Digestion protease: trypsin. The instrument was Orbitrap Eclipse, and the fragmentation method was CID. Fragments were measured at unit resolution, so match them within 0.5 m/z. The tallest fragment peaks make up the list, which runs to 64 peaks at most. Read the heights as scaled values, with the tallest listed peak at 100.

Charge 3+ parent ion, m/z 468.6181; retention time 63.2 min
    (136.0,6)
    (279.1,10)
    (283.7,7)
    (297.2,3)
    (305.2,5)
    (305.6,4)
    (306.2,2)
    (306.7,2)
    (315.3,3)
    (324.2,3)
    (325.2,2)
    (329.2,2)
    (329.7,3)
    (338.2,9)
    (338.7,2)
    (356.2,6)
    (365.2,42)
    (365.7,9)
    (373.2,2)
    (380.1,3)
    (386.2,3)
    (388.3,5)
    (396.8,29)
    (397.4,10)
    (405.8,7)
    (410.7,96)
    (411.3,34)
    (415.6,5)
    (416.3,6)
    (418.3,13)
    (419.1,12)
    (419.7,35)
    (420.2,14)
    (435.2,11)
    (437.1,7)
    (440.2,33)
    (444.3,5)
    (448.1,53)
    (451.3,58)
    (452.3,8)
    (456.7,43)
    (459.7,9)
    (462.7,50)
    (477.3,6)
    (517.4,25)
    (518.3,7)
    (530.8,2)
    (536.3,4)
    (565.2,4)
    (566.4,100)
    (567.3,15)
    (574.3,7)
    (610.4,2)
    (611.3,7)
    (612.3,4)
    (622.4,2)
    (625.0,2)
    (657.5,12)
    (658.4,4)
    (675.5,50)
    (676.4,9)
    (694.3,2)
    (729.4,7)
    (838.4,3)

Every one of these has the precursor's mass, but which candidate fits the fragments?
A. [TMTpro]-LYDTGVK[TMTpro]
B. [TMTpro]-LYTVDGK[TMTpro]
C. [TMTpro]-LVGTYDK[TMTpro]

C - [TMTpro]-LVGTYDK[TMTpro]. The b and y ion matches total 2 for A, 2 for B and 12 for C.

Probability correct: 99%
Ion assignments: 136.0 = Y immonium, 283.7 = y(2)(2+), 338.2 = b(4)(2+), 365.2 = y(3)(2+), 410.7 = b(5)-H2O(2+), 418.3 = b(1), 419.7 = b(5)(2+), 435.2 = y(5)-H2O(2+), 444.3 = y(5)(2+), 451.3 = y(1), 452.3 = y(1) M+1, 462.7 = p-H2O(3+), 477.3 = b(6)(2+), 517.4 = b(2), 518.3 = b(2) M+1, 566.4 = y(2), 567.3 = y(2) M+1, 574.3 = b(3), 657.5 = b(4)-H2O, 658.4 = b(4)-H2O M+1, 675.5 = b(4), 676.4 = b(4) M+1, 729.4 = y(3), 838.4 = b(5)